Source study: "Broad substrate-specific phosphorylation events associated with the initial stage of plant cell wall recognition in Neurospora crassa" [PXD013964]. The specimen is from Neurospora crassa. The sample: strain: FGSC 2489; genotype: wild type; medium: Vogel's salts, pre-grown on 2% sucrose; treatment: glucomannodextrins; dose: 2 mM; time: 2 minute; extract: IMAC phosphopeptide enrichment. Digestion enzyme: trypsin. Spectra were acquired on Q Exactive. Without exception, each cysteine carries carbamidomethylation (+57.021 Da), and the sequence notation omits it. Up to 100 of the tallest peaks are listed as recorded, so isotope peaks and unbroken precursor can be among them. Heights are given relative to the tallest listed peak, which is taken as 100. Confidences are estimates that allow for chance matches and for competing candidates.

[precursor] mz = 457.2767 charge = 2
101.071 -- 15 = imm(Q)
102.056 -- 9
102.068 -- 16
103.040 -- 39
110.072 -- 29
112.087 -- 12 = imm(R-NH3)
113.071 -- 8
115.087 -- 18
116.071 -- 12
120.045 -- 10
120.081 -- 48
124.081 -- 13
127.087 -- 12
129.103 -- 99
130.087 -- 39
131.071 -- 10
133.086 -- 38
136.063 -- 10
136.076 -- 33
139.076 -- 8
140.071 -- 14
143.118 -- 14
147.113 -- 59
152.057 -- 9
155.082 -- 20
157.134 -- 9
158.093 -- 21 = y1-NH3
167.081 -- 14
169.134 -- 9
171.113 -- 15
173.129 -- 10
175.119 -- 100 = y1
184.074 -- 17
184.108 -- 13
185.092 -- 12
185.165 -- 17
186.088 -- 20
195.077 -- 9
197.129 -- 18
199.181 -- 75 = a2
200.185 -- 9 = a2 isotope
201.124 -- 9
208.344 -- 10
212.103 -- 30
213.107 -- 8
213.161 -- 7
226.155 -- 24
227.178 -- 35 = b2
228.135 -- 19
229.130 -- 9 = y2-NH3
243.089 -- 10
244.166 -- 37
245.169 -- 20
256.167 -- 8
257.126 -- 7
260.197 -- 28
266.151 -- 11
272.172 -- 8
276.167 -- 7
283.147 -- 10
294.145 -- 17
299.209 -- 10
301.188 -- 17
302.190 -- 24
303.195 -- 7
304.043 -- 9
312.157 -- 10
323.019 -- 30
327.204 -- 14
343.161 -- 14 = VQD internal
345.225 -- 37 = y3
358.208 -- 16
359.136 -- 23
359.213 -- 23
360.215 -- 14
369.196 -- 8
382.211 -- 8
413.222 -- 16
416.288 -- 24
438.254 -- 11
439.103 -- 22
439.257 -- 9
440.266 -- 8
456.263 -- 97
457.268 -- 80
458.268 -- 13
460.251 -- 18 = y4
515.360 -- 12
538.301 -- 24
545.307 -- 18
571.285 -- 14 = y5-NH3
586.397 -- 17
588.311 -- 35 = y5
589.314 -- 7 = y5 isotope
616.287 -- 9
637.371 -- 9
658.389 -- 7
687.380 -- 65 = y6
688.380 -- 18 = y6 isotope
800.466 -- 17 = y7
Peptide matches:
1) ILVQDVAR | 0.99
Mods: none
Elemental formula: C40H72N12O12
Calculated monoisotopic mass: 912.5393 Da
Matched intensity: 24%
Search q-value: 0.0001
Taxon: Neurospora crassa
Stretches of unproven order: V6-A7